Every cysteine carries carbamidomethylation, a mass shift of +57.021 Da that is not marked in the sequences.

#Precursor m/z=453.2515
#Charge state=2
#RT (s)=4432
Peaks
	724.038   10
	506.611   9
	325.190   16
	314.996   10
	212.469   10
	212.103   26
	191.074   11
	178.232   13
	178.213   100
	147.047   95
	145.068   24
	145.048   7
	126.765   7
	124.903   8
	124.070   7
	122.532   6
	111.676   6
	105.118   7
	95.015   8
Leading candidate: NPIYRSR
Reliability: 60%
Observed mass: 904.488 Da
Peak assignments: 212.103 [b2] | 325.190 [b3]

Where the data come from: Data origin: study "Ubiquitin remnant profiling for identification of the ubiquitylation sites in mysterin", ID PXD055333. Sampled organism(s): Homo sapiens. Recorded for this sample: strain: HEK293T; material: cells; extract: K-ε-GG ubiquitin remnant peptide enrichment. Proteolysis was carried out with trypsin. MS/MS on Orbitrap Fusion Lumos, fragmentation by HCD.